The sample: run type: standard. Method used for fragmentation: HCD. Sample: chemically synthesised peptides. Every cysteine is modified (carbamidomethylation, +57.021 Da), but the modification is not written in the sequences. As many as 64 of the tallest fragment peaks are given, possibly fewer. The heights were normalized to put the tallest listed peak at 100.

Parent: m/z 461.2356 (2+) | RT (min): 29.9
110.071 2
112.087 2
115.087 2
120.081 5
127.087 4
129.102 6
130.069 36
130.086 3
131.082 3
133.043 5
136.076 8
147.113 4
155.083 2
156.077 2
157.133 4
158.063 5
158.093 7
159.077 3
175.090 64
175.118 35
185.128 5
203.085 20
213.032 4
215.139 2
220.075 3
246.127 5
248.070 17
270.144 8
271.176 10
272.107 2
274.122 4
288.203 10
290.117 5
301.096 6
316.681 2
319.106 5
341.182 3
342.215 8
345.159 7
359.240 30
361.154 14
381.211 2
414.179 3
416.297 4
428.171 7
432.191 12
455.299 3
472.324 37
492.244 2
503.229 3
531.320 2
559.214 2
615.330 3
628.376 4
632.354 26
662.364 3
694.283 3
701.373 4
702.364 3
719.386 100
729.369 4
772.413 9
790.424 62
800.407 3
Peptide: MASCLALR
Chance of being right: 99%
Modified residues: only the fixed ones
Molecular formula: C37H68N12O11S2
Calculated monoisotopic mass: 920.4572 Da
Precursor mass error: -0.6 ppm
Intensity explained: 80%
Observed mass: 920.457 Da
Identified fragments: 112.087 = imm. R-NH3, 131.082 = internal AS-CO, 133.043 = imm. C(cam), 157.133 = internal LA-CO, 158.093 = y1-NH3, 159.077 = internal AS, 175.090 = a2, 175.118 = y1, 185.128 = internal LA, 203.085 = b2, 220.075 = internal SC-CO, 246.127 = internal CL-CO, 248.070 = internal SC, 271.176 = y2-NH3, 272.107 = b3-H2O, 274.122 = internal CL, 288.203 = y2, 290.117 = b3, 301.096 = internal ASC-H2O, 316.681 = y5^2+, 319.106 = internal ASC, 342.215 = y3-NH3, 345.159 = internal CLA, 359.240 = y3, 361.154 = internal SCL, 432.191 = internal ASCL, 455.299 = y4-NH3, 472.324 = y4, 615.330 = y5-NH3, 632.354 = y5, 701.373 = y6-H2O, 702.364 = y6-NH3, 719.386 = y6, 772.413 = y7-H2O, 790.424 = y7